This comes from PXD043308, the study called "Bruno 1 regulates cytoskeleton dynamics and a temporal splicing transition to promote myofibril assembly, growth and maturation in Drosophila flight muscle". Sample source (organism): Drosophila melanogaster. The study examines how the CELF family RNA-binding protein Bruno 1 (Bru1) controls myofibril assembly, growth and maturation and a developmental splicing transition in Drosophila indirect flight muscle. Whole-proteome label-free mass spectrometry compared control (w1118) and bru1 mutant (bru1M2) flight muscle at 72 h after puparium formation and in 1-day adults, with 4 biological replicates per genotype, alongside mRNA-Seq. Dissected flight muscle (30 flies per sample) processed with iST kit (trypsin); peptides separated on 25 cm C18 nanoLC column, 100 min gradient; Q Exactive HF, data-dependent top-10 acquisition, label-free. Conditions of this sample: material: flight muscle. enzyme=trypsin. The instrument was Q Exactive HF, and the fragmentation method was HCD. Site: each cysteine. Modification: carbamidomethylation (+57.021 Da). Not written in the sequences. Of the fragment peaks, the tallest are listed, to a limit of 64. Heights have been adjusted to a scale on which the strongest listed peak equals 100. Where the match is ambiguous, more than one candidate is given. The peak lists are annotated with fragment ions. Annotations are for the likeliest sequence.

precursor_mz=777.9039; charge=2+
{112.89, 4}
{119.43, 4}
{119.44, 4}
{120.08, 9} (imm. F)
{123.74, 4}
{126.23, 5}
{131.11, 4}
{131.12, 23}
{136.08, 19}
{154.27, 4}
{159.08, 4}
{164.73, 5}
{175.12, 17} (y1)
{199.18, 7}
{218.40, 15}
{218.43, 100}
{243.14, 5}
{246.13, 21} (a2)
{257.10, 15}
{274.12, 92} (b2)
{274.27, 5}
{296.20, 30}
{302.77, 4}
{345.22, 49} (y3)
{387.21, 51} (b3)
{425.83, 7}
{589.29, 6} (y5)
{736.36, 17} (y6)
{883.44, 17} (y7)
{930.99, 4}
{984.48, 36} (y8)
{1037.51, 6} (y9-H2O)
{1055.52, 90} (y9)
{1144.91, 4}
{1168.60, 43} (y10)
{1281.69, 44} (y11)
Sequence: LCLIATFFEDGLR, very strong
Modifications: only the fixed ones; Calculated monoisotopic mass: 1553.7912 Da; Intensity explained: 64%; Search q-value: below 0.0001; Protein: Surfeit locus protein 4 homolog (Surf4, O18405); Species: Drosophila melanogaster; Stretches of unproven order: L1-C2, E9-D10, G11-L12